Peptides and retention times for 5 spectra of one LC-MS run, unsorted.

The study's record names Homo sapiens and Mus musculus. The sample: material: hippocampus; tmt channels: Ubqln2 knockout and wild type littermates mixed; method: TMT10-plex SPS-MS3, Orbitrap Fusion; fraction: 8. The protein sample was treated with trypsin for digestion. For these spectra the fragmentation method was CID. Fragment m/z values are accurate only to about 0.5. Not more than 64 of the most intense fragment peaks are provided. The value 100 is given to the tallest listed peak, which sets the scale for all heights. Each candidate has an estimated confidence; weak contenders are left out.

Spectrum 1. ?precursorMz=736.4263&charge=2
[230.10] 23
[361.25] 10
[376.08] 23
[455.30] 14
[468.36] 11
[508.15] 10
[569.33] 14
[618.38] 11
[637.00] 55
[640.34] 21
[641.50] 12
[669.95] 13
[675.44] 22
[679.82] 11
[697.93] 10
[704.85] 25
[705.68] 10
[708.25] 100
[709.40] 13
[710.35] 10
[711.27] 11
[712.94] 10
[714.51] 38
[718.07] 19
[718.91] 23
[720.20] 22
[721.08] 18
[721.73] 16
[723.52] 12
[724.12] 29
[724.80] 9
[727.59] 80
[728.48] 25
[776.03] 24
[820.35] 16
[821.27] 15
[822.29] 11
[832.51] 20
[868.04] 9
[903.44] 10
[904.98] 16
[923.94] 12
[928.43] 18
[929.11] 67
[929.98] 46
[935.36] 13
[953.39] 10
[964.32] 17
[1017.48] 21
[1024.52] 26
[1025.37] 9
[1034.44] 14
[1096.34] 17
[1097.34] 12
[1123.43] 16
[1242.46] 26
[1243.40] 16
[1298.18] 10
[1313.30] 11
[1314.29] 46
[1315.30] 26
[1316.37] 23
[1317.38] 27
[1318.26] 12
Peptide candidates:
* [TMT6plex]-PQNAVTIAVSSR (prob. 99%)
Labelled peaks: 727.59 is parent-H2O++ | 1024.52 is b8 | 640.34 is b4 | 1017.48 is y10 | 832.51 is y8 | 1123.43 is b9 | 455.30 is b2 | 569.33 is b3 | 711.27 is a5 | 953.39 is b7 | 903.44 is y9 | 1025.37 is b8 M+1
tR = 74.1 min

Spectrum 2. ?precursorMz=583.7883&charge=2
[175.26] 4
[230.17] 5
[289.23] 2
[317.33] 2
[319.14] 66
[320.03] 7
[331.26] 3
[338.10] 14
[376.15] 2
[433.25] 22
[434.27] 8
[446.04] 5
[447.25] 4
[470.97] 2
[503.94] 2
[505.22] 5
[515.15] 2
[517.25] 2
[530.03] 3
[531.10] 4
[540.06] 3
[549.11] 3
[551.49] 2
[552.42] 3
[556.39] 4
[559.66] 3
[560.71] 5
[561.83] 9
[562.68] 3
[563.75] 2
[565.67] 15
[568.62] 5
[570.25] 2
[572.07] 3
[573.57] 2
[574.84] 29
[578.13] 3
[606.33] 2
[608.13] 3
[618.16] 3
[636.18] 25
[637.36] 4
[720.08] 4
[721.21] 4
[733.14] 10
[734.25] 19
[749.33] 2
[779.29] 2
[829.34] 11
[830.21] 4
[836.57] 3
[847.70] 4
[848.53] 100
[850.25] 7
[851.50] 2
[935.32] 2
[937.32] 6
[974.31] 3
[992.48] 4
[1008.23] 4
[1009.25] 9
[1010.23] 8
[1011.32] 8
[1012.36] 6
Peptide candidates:
* [TMT6plex]-STSMPDSGR (prob. 99%)
Labelled peaks: 848.53 is b6 | 319.14 is y3 | 574.84 is parent-H2O++ | 636.18 is b4 | 733.14 is b5 | 850.25 is y8 | 505.22 is b3 | 175.26 is y1 | 531.10 is y5 | 637.36 is b4 M+1 | 992.48 is b8 | 974.31 is b8-H2O | 317.33 is b1 | 935.32 is b7 | 289.23 is a1
tR = 12.6 min

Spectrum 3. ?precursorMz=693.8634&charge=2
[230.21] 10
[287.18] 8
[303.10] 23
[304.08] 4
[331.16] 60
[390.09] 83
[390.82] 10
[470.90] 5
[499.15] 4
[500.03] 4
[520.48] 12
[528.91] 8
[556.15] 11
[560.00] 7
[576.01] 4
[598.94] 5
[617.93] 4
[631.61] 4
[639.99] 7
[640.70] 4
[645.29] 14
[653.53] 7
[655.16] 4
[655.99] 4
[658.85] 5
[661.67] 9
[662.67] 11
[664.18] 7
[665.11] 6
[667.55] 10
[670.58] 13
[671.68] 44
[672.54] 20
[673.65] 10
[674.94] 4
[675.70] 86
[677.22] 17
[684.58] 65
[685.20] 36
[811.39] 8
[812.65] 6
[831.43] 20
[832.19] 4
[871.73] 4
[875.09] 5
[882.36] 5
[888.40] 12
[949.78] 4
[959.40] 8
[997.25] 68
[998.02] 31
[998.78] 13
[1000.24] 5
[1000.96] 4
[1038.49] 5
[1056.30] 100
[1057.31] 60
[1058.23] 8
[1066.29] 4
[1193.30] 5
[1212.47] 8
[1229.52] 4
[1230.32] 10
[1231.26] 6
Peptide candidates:
* [TMT6plex]-TPAGPGTADSQR (prob. 99%)
Labelled peaks: 1056.30 is y11 | 390.09 is y3 | 997.25 is b9 | 684.58 is parent-H2O++ | 1057.31 is y11 M+1 | 331.16 is b1 | 303.10 is y2 or a1 | 831.43 is y8 | 677.22 is y6 | 888.40 is y9 | 556.15 is b4 | 811.39 is b7 | 1212.47 is b11 | 528.91 is y11++ | 959.40 is y10 | 882.36 is b8 | 1038.49 is y11-H2O | 576.01 is y5 | 499.15 is b3
tR = 13.6 min

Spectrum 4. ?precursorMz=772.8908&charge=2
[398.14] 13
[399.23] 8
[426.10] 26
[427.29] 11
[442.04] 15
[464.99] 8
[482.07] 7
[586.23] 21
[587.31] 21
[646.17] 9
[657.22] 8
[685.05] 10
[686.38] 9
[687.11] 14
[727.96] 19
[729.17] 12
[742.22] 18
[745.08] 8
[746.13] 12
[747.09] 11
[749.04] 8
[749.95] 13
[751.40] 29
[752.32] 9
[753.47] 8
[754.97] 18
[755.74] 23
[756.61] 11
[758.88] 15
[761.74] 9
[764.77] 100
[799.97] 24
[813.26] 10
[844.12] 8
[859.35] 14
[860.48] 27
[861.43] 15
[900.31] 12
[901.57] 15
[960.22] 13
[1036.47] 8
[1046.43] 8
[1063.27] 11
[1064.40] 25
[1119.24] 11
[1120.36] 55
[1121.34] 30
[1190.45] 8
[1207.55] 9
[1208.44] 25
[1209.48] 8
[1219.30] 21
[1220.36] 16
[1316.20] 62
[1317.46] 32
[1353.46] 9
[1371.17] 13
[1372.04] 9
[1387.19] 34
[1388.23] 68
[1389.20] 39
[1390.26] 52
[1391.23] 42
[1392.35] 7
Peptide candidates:
* [TMT6plex]-PVC[Carbamidomethyl]VNTYGSYR (prob. 99%)
Labelled peaks: 764.77 is parent-NH3++ | 1120.36 is b8 | 1121.34 is b8 M+1 | 860.48 is y7 | 426.10 is b2 | 586.23 is b3 | 861.43 is y7 M+1 | 398.14 is a2 | 900.31 is b6 | 746.13 is y6 | 1063.27 is b7 | 1119.24 is y9 | 685.05 is b4 | 1353.46 is b10-NH3 | 1207.55 is b9 | 1190.45 is b9-NH3 | 657.22 is a4 | 1046.43 is b7-NH3 | 464.99 is y4-NH3 | 482.07 is y4
tR = 64.1 min

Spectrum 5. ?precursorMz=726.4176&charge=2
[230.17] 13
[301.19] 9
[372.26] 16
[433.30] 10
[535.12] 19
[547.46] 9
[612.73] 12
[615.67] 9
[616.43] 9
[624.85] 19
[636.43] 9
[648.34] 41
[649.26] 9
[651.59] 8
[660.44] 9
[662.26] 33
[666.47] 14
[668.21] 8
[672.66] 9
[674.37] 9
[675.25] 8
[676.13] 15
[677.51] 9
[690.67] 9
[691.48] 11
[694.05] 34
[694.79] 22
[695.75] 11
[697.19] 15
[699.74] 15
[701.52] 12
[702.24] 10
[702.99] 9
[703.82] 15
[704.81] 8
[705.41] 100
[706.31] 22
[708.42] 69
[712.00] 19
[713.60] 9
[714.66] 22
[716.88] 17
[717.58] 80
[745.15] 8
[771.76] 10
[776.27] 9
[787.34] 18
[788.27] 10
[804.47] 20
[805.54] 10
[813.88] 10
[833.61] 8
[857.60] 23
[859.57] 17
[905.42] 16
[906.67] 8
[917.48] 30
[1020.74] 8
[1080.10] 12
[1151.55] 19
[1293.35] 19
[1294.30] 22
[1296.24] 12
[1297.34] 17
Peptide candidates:
* [TMT6plex]-AAYLQENGK[TMT6plex] (prob. 99%)
Labelled peaks: 717.58 is parent-H2O++ | 648.34 is b4 | 917.48 is y6 | 804.47 is y5 | 1151.55 is y8 | 535.12 is b3 | 787.34 is y5-NH3 | 905.42 is b6 | 372.26 is b2 | 805.54 is y5 M+1 | 433.30 is y2 | 788.27 is y5-NH3 M+1 | 649.26 is b4 M+1 | 301.19 is b1 | 776.27 is b5
tR = 54.1 min